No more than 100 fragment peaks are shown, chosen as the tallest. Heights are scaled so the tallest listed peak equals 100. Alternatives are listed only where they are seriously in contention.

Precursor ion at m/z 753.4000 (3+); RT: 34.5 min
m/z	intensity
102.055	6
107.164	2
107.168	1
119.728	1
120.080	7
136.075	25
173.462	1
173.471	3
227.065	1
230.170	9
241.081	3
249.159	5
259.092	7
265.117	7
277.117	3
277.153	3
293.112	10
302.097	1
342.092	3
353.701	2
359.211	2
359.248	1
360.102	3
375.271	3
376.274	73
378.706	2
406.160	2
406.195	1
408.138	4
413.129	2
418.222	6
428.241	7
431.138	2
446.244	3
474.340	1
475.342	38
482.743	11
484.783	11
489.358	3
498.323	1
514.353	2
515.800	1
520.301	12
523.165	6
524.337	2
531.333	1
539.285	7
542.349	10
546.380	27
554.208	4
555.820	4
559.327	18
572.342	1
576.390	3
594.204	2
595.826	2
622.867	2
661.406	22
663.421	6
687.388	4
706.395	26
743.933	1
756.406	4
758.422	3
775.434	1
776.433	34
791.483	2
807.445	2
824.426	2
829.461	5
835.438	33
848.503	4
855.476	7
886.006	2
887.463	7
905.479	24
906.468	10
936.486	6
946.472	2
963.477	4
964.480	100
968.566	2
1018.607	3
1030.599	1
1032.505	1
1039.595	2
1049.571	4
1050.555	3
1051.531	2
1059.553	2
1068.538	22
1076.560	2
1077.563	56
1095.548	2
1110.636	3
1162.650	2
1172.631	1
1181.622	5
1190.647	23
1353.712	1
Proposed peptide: (+229.16)-ESLFEELLYEDDAVK(+229.16) (confident)
Modified residues: a TMT 6/10/11-plex tag on the N-terminus and a TMT 6/10/11-plex tag on K15
Molecular formula: C97[13C]8H162N18[15N]2O34
Calculated monoisotopic mass: 2257.1771 Da
Precursor error: +0.5 ppm
Cleavages seen: 14 of 14
Source protein: dynamin GTPase (CTHT_0059440, G0SER5)
Neutral mass: 2257.178 Da
Residues whose order the peaks leave open: none
Ion assignments: 102.06: Imm-E, 120.08: Imm-F, 136.08: Imm-Y, 230.17: tag ion, 241.08: int EE-H2O, 249.16: int LY-CO, 259.09: int EE, 265.12: int YE-CO, 277.12: int FE, 277.15: int LY, 293.11: int YE, 302.10: int DDA, 342.09: int EDD-H2O, 359.21: b1, 359.25: y1-NH3, 360.10: int EDD, 376.27: y1, 406.16: int FEE, 406.20: int LYE, 408.14: int YED, 431.14: int EDDA, 446.24: b2, 475.34: y2, 523.17: int YEDD, 531.33: a3, 546.38: y3, 559.33: b3, 661.41: y4, 706.40: b4, 758.42: y5-H2O, 776.43: y5, 807.45: a5, 835.44: b5, 887.46: y6-H2O, 905.48: y6, 936.49: a6, 946.47: b6-H2O, 964.48: b6, 1049.57: a7, 1059.55: b7-H2O, 1068.54: y7, 1077.56: b7, 1162.65: a8, 1172.63: b8-H2O, 1181.62: y8, 1190.65: b8, 1353.71: b9

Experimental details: Sample source (organism): Thermochaetoides thermophila. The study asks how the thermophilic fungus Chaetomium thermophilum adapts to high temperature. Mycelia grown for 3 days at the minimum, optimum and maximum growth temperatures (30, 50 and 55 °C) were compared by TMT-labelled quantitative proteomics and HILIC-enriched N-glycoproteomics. Sample details: strain: CGMCC 3.17990; material: mycelium; medium: CCM medium; time: 3 days growth; temperature: 30, 50 and 55 °C mixed in one TMT set; fraction: 3. Digestion enzyme: trypsin. The mass spectrometer used was Q Exactive Plus, with HCD as the fragmentation method.